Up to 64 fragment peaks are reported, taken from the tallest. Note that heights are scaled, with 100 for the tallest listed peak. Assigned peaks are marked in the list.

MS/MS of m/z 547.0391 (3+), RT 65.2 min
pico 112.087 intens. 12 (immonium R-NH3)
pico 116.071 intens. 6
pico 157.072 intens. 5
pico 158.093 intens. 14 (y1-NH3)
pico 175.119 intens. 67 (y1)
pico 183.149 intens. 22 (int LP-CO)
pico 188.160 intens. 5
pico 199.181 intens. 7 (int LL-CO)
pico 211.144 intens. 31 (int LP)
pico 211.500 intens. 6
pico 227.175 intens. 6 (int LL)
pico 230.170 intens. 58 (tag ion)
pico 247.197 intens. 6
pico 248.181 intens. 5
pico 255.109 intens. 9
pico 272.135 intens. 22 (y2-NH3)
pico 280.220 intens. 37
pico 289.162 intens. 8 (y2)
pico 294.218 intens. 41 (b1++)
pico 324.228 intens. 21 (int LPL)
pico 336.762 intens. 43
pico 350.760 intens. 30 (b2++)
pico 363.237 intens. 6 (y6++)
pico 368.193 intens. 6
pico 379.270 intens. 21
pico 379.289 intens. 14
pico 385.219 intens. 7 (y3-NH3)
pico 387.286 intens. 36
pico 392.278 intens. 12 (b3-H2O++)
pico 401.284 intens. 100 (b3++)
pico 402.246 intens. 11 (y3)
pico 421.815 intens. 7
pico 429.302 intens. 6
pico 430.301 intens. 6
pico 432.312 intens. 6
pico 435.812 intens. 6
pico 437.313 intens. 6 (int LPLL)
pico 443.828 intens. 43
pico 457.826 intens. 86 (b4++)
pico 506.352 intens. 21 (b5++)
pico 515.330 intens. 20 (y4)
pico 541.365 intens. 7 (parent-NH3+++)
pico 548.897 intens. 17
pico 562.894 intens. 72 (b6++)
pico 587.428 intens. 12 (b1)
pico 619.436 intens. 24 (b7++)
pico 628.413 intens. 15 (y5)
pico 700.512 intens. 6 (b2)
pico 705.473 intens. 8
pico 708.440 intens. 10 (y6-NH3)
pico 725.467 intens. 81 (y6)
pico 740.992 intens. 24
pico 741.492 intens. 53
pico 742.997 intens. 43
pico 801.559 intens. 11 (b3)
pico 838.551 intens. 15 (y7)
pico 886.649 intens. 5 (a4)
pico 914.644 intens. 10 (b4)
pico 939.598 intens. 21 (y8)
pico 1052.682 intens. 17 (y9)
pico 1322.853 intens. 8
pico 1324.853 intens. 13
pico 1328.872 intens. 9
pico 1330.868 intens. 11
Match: (+229.16)-K(+229.16)ITLPLLLNR
Confidence: secure
Modifications: a TMT 6/10/11-plex tag on the N-terminus and a TMT 6/10/11-plex tag on K1
Molecular formula: C71[13C]8H141N17[15N]2O17
Monoisotopic mass: 1638.0962 Da
Error: -0.4 ppm
Explained intensity: 67%
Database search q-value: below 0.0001
Taxon: Synechococcus elongatus
Order not fixed by the main ion series: none

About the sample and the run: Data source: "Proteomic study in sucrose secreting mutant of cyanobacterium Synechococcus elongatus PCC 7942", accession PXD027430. The sample material stems from Synechococcus elongatus PCC 7942 = FACHB-805. Digestion was done with trypsin. Tandem mass spectra were obtained on Q Exactive HF.